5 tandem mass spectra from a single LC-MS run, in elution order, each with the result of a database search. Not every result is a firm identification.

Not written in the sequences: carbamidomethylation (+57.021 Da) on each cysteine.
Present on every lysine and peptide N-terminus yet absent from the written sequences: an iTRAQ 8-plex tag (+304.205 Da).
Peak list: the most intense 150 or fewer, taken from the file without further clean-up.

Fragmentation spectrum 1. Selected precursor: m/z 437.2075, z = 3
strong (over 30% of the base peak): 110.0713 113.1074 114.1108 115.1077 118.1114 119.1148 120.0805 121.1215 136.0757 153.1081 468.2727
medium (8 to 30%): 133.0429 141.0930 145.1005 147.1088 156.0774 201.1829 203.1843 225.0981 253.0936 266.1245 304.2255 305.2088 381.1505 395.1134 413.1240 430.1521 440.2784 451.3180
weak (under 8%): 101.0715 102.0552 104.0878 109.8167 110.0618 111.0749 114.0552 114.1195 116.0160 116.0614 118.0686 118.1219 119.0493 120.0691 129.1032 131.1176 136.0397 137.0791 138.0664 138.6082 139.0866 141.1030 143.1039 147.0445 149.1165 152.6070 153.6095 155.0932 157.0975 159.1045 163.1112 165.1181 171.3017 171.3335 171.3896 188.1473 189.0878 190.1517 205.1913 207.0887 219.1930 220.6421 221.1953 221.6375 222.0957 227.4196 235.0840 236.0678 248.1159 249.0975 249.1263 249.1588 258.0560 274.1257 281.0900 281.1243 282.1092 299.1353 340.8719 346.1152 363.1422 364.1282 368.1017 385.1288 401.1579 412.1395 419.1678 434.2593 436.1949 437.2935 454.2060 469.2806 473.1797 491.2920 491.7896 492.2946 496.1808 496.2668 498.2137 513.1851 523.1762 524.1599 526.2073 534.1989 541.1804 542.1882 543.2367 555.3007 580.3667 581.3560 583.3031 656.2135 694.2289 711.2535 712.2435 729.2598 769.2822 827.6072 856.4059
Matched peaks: nothing assigned
Hits: unassigned

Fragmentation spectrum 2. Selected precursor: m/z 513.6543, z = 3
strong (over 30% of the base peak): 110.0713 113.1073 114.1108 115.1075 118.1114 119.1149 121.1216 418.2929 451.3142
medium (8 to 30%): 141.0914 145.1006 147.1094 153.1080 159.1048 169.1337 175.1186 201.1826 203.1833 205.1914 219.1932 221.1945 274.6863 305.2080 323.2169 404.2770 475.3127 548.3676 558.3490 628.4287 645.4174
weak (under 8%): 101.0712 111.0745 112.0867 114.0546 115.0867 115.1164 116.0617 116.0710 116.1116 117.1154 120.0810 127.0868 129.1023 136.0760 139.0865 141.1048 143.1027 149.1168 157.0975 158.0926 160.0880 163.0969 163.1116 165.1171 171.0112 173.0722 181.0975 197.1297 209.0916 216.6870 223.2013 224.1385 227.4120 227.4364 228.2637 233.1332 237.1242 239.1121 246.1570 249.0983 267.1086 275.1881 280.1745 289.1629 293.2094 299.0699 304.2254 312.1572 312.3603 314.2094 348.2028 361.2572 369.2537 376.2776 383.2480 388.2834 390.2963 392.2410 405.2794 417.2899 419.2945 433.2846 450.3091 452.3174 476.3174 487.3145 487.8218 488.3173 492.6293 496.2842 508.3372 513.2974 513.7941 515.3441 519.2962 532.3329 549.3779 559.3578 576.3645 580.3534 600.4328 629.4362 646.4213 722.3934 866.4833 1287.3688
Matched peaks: y1+ +K 451.3142; y2+ +P 548.3676; y2++ 274.6863; y3+ +P 645.4174; b1+ +L 418.2929; b2+ +P 515.3441; b3+ +L 628.4287; b4++ +H 383.2480; a1+ 390.2963; a3+ 600.4328; int(HE-CO) 239.1121; int(HE-H2O) 249.0983; int(HE) 267.1086; int(PLH) 348.2028; Imm-H 110.0713; cleaved tag 305.2080; reporter 113.1073; reporter 114.1108; reporter 115.1075; reporter 115.1164; reporter 116.1116; reporter 117.1154; reporter 118.1114; reporter 119.1149; reporter 121.1216; Imm-H M+1 111.0745; y2++ M+1 275.1881; b1+ M+1 419.2945; y1+ M+1 452.3174; b3+ M+1 629.4362; y3+ M+1 646.4213
Hits: {"LPLHEPPK": 0.90}
Theoretical neutral mass: 1537.9442 Da

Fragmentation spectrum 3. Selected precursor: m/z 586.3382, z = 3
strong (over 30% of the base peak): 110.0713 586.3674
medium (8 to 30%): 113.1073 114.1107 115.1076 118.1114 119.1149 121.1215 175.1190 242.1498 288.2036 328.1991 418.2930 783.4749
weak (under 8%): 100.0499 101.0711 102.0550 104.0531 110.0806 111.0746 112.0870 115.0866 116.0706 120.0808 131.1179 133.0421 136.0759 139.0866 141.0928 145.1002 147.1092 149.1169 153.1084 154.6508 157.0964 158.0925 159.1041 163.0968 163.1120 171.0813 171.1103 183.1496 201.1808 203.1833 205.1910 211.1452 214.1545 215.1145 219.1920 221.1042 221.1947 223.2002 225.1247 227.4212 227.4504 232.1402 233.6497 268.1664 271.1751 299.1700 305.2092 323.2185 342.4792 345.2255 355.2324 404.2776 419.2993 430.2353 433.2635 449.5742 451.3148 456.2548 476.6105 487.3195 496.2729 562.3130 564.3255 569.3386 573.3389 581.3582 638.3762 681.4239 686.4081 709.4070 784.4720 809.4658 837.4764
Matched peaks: y1+ +R 175.1190; y2+ +I 288.2036; y5+ +GLD 573.3389; y6+ +L 686.4081; y7+ +P 783.4749; b1+ +I 418.2930; b2+ +Y 581.3582; b3+ +G 638.3762; b4+ +A 709.4070; b5+ +Q 837.4764; y1-NH3+ 158.0925; y2-NH3+ 271.1751; a4+ 681.4239; int(PL-CO) 183.1496; int(PL) 211.1452; int(PLG) 268.1664; int(PLGLD) 496.2729; Imm-Q 101.0711; Imm-H 110.0713; Imm-R-NH3 112.0870; Imm-Y 136.0759; cleaved tag 305.2092; reporter 113.1073; reporter 114.1107; reporter 115.1076; reporter 118.1114; reporter 119.1149; reporter 121.1215; Imm-H M+1 111.0746; b1+ M+1 419.2993; y7+ M+1 784.4720
Hits: {"IYGAQHPLGLDIR": 0.98}
Theoretical neutral mass: 1755.9939 Da
Source protein: Basonuclin zinc finger protein 2 (BNC2, A0A452G5U8)
Species: Capra hircus

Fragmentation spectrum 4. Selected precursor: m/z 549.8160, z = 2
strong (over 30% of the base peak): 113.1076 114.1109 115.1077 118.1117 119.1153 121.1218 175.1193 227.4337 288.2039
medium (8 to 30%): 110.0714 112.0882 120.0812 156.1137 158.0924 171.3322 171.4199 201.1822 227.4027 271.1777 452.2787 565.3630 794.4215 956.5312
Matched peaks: nothing assigned
Hits: no reliable match

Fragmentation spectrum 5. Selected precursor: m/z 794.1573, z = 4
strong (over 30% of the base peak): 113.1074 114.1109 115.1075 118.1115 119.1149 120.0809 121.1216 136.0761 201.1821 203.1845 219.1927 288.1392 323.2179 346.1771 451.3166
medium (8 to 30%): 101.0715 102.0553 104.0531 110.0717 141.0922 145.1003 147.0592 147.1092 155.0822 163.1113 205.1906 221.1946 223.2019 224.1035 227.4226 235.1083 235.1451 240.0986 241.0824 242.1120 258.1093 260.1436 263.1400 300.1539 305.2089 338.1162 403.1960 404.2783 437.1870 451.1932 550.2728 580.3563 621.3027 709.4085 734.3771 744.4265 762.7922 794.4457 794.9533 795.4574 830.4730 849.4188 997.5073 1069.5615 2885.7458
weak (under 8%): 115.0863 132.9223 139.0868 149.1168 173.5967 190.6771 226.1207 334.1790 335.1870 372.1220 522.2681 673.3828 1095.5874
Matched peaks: nothing assigned
Hits: none found

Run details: The sample comes from Capra hircus. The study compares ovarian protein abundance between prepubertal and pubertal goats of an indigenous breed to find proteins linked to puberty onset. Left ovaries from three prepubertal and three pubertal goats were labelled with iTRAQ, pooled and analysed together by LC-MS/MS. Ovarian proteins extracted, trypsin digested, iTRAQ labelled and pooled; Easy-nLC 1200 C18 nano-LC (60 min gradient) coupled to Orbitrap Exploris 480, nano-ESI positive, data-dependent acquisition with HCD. Recorded for this sample: strain: Anhui white goat; material: ovary; itraq mix: prepubertal and pubertal ovaries. For digestion, trypsin was used.